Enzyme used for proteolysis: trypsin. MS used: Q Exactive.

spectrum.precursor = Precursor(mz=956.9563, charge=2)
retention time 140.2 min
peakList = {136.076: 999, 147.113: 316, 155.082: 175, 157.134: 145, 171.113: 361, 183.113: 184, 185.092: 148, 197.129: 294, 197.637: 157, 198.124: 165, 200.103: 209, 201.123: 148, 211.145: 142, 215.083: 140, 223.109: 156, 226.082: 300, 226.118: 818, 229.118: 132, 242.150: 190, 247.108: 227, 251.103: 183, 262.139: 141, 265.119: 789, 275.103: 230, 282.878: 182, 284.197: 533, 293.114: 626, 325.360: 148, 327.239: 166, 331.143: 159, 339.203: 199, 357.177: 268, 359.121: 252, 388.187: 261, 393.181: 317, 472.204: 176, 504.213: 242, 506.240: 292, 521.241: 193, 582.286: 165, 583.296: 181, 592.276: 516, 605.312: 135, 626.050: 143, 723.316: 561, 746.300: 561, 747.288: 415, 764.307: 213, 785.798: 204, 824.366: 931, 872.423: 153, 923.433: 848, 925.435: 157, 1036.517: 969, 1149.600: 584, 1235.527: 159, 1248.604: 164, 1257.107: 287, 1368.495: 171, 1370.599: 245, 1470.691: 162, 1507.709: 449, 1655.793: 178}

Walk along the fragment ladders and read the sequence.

A precursor at m/z 956.9563 with charge 2+ means a neutral mass of 1911.898 Da.

y series, read from the C-terminus, beginning at water plus a proton (19.018):
y1 147.113: +128.095 = K
y2 262.139: +115.026 = D
y3 393.181: +131.042 = M
y4 521.241: +128.060 = Q
y5 592.276: +71.035 = A
y6 723.316: +131.040 = M
y7 824.366: +101.050 = T
y8 923.433: +99.067 = V
y9 1036.517: +113.084 = L/I
y10 1149.600: +113.083 = L/I
y ion 1507.709: +358.109 = a gap of unknown composition
Gap from the last y ion to MH+: 405.20 = a gap of unknown composition

b ladder (N-terminus first), start = proton (1.007):
b2 293.114: +292.107 = a gap that may be E + Y (this step gives no order)
b ion 764.307: +471.193 = a gap of unknown composition

Across the two ladders, b 293.114 to the complement of y 1507.709: 113.09 = L/I

Partial sequence: [292.107 Da]L[358.109 Da]LLVTMAQMDK. Read L as L or I.

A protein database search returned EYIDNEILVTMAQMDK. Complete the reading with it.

Gap 292.107 -> EY (292.106)
Gap 358.109 -> DNE (358.112)
The whole peptide comes to 1911.896 Da, against 1911.898 measured.

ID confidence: 99%
Peak annotations: 136.076: Y immonium | 147.113: y(1) | 183.113: int VT-18 | 200.103: int AQ | 201.123: int VT | 229.118: int ID | 262.139: y(2) | 265.119: a(2) | 275.103: b(2)-18 | 293.114: b(2) | 331.143: int MAQ | 357.177: int NEI | 359.121: int DNE | 388.187: b(3)-18 | 393.181: y(3) | 472.204: int IDNE | 504.213: y(4)-17 | 521.241: y(4) | 592.276: y(5) | 723.316: y(6) | 746.300: b(6)-18 | 747.288: b(6)-17 | 764.307: b(6) | 824.366: y(7) | 923.433: y(8) | 1036.517: y(9) | 1149.600: y(10) | 1507.709: y(13)